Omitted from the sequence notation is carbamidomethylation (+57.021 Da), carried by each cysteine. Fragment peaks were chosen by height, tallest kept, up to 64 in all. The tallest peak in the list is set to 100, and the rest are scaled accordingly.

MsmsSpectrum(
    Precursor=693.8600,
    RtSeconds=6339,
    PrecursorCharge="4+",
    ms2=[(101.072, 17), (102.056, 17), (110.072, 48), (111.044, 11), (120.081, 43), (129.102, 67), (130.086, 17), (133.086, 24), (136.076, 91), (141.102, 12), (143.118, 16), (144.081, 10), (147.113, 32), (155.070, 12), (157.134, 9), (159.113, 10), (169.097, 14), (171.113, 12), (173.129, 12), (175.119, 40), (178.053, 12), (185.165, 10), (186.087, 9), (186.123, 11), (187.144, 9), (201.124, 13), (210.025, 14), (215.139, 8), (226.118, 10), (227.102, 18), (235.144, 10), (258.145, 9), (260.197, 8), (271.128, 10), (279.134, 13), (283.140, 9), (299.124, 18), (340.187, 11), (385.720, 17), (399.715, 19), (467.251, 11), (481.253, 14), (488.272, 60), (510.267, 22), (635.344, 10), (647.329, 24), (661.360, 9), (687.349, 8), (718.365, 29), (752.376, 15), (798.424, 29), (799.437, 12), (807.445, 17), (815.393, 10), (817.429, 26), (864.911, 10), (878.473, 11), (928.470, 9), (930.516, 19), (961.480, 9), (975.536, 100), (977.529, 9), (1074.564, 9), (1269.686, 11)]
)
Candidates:
#1 YVERIHYIGQNEPELLVAHAYTR selected as M+1, 65%
#2 YVERIHYIGQN(deam)EPELLVAHAYTR, 15%
#3 YVERIHYIGQ(deam)NEPELLVAHAYTR, 10%
Species: Homo sapiens
Precursor neutral mass: 2771.411 Da (M+1 peak)
Fragment ions, assuming the first: [(175.12, "y1"), (510.27, "y4"), (647.33, "y5"), (718.37, "y6"), (817.43, "y7"), (930.52, "y8"), (1269.69, "y11"), (635.34, "y11^2"), (661.36, "b5"), (798.42, "b6"), (399.72, "b6^2"), (961.48, "b7"), (481.25, "b7^2"), (1074.56, "b8"), (687.35, "b11^2"), (864.91, "b14^2"), (235.14, "a2"), (340.19, "internal PEL"), (101.07, "immonium Q"), (102.06, "immonium E"), (110.07, "immonium H"), (136.08, "immonium Y")]

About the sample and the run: Source organism: Homo sapiens. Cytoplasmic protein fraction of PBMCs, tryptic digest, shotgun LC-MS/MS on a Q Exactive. Sample conditions: material: peripheral blood mononuclear cells; treatment: inflammatory stimulation plus dexamethasone; extract: cytoplasmic proteins. The sample was digested using trypsin. Peptides were fragmented with HCD.